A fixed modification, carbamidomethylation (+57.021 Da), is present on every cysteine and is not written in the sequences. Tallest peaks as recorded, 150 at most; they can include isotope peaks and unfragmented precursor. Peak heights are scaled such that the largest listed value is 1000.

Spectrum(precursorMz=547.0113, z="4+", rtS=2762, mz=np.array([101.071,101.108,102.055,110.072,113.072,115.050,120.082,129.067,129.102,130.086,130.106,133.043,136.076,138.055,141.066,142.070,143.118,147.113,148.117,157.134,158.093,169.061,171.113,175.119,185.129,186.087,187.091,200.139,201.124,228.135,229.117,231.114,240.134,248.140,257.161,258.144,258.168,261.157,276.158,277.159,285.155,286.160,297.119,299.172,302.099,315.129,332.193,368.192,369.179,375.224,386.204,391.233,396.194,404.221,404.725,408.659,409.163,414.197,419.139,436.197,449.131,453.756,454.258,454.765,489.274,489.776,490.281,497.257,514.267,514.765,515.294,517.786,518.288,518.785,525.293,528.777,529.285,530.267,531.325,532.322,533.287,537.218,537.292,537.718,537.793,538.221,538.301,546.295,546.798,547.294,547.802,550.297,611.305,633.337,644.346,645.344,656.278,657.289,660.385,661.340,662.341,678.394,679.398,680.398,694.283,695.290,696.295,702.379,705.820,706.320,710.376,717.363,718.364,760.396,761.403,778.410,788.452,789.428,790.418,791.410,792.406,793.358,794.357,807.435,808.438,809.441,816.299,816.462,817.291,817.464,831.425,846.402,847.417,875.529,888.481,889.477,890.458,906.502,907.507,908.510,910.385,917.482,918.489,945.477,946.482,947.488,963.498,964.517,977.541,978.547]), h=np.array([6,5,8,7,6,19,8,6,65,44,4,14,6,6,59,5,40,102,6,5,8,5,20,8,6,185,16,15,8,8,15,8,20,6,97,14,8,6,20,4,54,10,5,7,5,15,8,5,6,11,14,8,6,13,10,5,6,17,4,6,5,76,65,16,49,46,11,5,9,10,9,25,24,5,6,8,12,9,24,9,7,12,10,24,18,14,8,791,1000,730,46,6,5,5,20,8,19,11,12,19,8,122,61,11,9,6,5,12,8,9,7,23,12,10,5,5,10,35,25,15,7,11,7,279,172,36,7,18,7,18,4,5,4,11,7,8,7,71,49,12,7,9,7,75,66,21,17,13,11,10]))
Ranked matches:
* VAEKPGQLSSDESM(+15.99)VNAHNR (0.60)
* another sequence or form (0.40)
Measured neutral mass: 2184.016 Da
Marked peaks:
| m/z | ion |
|---|---|
| 143.118 | a2 |
| 171.113 | b2 |
| 793.358 | y14-H2O 2+ |
| 158.093 | y1-NH3 |
| 102.055 | immonium E |
| 175.119 | y1 |
| 110.072 | immonium H |
| 710.376 | b7 |
| 101.071 | immonium Q |
| 525.293 | b5 |
| 611.305 | y5 |
| 101.108 | immonium K |
| 497.257 | y4 |
Apparently also in the isolation window: GGAVEFRVEK, charge 2, m/z 546.30; its peaks: b2 115.050, y1 147.113, b3 186.087, y2 276.158, b4 285.155, y3 375.224, b5 414.197, y4 531.325, y5 678.394, b7 717.363, y6 807.435, y7 906.502, b9 945.477, y8 977.541

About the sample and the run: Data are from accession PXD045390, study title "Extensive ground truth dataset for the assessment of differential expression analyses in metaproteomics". The enzyme used for digestion was trypsin. The peptide ions were fragmented by HCD; the mass spectrometer was Orbitrap Exploris 480.